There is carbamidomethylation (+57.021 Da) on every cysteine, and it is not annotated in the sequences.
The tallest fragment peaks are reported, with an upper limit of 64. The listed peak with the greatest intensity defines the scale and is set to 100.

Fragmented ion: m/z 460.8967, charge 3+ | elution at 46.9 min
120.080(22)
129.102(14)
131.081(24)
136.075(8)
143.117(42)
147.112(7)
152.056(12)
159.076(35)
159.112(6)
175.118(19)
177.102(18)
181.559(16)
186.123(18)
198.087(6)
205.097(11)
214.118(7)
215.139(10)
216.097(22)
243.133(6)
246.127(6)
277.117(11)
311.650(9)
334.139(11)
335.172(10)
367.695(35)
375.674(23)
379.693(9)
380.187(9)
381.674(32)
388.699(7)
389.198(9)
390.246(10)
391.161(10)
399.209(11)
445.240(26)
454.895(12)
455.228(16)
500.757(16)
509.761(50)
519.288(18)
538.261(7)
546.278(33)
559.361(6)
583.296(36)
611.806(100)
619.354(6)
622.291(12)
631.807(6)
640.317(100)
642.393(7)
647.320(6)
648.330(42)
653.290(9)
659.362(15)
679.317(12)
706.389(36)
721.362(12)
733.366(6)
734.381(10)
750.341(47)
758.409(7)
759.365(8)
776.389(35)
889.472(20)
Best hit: TGGFEIQEESKR, probability 99%
Calculated monoisotopic mass: 1379.6681 Da
Error: +0.1 ppm
Explained intensity: 60%
Measured neutral mass: 1379.668 Da
Explained peaks: y10^2 (611.806), y11^2 (640.317), y8^2 (509.761), y5 (648.330), y9^2 (583.296), b2 (159.076), y6 (776.389), y7^2 (445.240), a2 (131.081), b3 (216.097), immonium F (120.080), y7 (889.472), y1 (175.118), y4 (519.288), internal GF-CO (177.102), y8-H2O^2 (500.757), parent-H2O^3 13C (455.228), parent-H2O^3 (454.895), internal GF (205.097), internal FE (277.117), internal GFE (334.139), y3 (390.246), internal EI-CO (215.139), internal GGFE (391.161), y9^3 (389.198), y6-NH3^2 (380.187), y6-H2O^2 (379.693), y6-NH3 (759.365), y6^2 (388.699), y11-NH3^2 (631.807), b3-H2O (198.087), internal EI (243.133)

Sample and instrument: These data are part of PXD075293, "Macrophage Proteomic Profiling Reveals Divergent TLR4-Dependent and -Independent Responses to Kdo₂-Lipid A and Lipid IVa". The sample material stems from Mus musculus. Conditions of this sample: strain: immortalized bone-marrow-derived macrophages (iBMDM); material: cells; genotype: wild type; treatment: Pam3CSK4 priming then transfected Kdo2-lipid A (double stimulation); time: 6 h priming then 24 h transfection. The proteins were cleaved with trypsin. Instrument used: LTQ Orbitrap Elite. Fragmentation used: HCD.